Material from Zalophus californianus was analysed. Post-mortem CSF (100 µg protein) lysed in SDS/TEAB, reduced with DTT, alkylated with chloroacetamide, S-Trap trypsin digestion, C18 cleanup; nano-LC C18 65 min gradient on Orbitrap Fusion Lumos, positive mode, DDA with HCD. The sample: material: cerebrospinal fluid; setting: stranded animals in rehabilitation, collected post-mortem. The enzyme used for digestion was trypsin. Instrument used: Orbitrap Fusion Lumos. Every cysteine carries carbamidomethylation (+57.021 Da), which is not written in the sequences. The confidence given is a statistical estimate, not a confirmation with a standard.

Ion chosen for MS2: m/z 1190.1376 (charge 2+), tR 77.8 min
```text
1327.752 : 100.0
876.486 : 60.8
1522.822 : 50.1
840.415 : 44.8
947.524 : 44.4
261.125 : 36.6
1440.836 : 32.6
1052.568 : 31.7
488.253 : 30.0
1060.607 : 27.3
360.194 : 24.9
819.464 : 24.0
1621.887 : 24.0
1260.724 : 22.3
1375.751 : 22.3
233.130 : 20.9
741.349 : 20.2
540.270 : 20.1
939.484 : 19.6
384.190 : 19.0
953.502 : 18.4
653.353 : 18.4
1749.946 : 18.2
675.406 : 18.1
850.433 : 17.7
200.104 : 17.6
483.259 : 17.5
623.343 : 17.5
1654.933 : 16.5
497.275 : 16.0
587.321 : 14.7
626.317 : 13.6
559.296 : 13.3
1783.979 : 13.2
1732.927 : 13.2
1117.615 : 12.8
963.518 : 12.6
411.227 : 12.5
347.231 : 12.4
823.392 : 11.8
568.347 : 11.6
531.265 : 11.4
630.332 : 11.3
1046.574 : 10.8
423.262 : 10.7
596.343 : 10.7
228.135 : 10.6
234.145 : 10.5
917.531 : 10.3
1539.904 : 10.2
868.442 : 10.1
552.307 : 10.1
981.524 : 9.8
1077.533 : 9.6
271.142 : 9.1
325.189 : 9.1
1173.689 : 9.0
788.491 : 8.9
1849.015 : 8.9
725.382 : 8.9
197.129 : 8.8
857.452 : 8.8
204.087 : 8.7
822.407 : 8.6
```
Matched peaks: y3 +YLK = 423.262 | y4 +E = 552.307 | y5 +A = 623.343 | y7 +PV = 819.464 | y8 +G = 876.486 | y9 +A = 947.524 | y10 +L = 1060.607 | y11 +L = 1173.689 | y12 +S = 1260.724 | y13 +D = 1375.751 | y14 +F = 1522.822 | y15 +V = 1621.887 | y16 +Q = 1749.946 | y17 +V = 1849.015 | b3 +AGA = 200.104 | b4 +A = 271.142 | b7 +PYV = 630.332 | b9 +QV = 857.452 | y16-NH3 = 1732.927 | int. VQ = 228.135 | int. PY-CO = 233.130 | int. PY = 261.125 | int. AGPV = 325.189 | int. PYV = 360.194 | int. PYVQ = 488.253 | int. PYVQV = 587.321
Putative peptide: AGAAPYVQVFDSLLAGPVAEYLK - firm, 99%
PTMs: none | Formula: C112H171N25O32 | Calculated monoisotopic mass: 2378.2522 Da | Error: +3.5 ppm | Explained intensity: 46% | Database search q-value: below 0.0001 | From protein: Adenylyl cyclase-associated protein (CAP1, A0A6J2E6C3) | Location: 37-59 | Protein's organism: Zalophus californianus
Another precursor seems to contribute: VPTANLEDVLPLAEEINTILSK/2 at m/z 1190.16, with b2 = 197.129 | y2 = 234.145 | y3 = 347.231 | b5 = 483.259 | b6 = 596.343 | y6 = 675.406 | b7 = 725.382 | y7 = 788.491 | b8 = 840.415 | y8 = 917.531 | b9 = 939.484 | y9 = 1046.574 | b10 = 1052.568 | y10 = 1117.615 | y12 = 1327.752 | y13 = 1440.836 | y14 = 1539.904 | y15 = 1654.933 | y16 = 1783.979